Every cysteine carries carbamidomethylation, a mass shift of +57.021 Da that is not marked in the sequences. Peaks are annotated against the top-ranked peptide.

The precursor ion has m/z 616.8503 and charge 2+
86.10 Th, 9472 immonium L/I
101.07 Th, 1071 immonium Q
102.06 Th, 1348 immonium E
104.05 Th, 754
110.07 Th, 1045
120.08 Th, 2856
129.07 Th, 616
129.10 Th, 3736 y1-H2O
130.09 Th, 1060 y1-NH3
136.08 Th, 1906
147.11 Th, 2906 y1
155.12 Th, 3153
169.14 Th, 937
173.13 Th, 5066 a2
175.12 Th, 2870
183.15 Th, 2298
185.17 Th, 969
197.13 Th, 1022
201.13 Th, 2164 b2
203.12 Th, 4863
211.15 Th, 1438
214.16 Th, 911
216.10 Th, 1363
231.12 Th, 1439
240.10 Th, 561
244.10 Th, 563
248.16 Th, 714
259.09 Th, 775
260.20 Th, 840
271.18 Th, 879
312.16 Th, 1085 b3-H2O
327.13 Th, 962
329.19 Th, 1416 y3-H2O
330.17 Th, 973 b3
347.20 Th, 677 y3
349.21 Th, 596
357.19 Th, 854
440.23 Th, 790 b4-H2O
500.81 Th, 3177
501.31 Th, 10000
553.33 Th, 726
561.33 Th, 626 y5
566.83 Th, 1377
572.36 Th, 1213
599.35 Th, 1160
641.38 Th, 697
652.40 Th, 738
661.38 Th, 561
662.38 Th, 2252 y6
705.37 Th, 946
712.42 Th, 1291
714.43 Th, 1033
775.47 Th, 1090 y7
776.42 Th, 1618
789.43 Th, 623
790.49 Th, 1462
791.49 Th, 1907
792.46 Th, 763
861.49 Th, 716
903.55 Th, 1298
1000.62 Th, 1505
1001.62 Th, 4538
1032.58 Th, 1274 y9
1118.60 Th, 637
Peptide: SIEQLTTLAEK
Posterior probability: 99%
Formula: C53H93N13O20
Theoretical neutral mass: 1231.6660 Da
Error: +16.3 ppm
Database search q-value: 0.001
Protein: Signal transducer and activator of transcription 3 (STAT3, P40763)
Organism: Homo sapiens
Termini: one end was not made by the enzyme

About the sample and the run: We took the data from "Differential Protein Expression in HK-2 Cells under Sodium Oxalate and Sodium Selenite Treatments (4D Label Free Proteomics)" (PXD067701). Organism of origin: Homo sapiens. Sample conditions: strain: HK-2; material: cells. Digestion enzyme: trypsin. The fragmentation method was HCD, and the measurements were made on Q Exactive.